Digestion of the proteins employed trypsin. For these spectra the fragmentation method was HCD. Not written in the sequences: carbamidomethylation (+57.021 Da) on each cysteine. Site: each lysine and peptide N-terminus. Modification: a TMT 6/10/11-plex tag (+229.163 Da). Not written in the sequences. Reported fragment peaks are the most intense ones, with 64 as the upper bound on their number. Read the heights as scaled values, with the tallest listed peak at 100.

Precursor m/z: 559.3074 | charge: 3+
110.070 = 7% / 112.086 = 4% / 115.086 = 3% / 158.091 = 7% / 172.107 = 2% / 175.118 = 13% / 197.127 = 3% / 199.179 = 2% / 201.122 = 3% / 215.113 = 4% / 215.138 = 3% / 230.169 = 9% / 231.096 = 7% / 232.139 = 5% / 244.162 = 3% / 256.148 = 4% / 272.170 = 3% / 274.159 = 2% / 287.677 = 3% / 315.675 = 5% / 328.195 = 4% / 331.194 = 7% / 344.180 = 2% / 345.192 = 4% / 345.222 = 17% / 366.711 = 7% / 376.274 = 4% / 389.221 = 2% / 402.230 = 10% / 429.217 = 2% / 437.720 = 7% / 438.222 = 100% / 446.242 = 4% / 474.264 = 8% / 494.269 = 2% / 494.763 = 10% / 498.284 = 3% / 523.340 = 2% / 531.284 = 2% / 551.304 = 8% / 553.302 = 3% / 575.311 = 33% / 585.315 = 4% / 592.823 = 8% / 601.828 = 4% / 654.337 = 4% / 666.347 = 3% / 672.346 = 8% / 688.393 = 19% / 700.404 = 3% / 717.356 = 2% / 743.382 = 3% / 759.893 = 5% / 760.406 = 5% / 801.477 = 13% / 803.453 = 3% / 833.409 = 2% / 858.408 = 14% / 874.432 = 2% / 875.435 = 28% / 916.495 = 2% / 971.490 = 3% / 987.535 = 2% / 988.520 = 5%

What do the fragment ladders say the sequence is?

The neutral mass calculated from the precursor m/z 559.3074 and charge 3+ is 1674.900 Da.

The y ladder begins at 19.018 (water plus a proton) and is read from the C-terminus:
y1 175.118: +156.100 = R
y2 232.139: +57.021 = G
y3 345.222: +113.083 = L/I
y4 474.264: +129.042 = E
y5 575.311: +101.047 = T
y6 688.393: +113.082 = L/I
y7 801.477: +113.084 = L/I
y8 916.495: +115.018 = D
y9 987.535: +71.040 = A
Subtract the last y ion from the whole peptide (MH+): 688.37 = an unread stretch

Stepping through the b ions from the N-terminus, beginning from a proton (1.007):
b ion 760.406: +759.399 = an unread stretch
b ion 875.435: +115.029 = D
b ion 988.520: +113.085 = L/I

Putting the steps together: [gap 688.37]ADLLTELGR. This is not a full sequence. I and L are not distinguished.

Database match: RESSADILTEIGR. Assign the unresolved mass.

688.37 Da is (tmt)-RESS, whose residues add up to 688.371.
Its calculated mass is 1674.910 Da, and the precursor gives 1674.900.

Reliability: 0.99
Peak assignments: 112.086 = imm R-NH3, 158.091 = y1-NH3, 175.118 = y1, 197.127 = internal LT-H2O, 215.113 = y2-NH3, 215.138 = internal LT, 230.169 = tag ion, 231.096 = internal TE, 232.139 = y2, 328.195 = y3-NH3, 344.180 = internal LTE, 345.192 = b4++, 345.222 = y3, 429.217 = b6-H2O++, 438.222 = b6++, 474.264 = y4, 494.269 = y9++, 494.763 = b7++, 498.284 = b2-NH3, 551.304 = b8++, 553.302 = parent-H2O+++, 575.311 = y5, 585.315 = b3-NH3, 592.823 = b9-H2O++, 601.828 = b9++, 666.347 = b10++, 672.346 = b4-NH3, 688.393 = y6, 743.382 = b5-NH3, 760.406 = b5, 801.477 = y7, 858.408 = b6-NH3, 875.435 = b6, 916.495 = y8, 971.490 = b7-NH3, 987.535 = y9, 988.520 = b7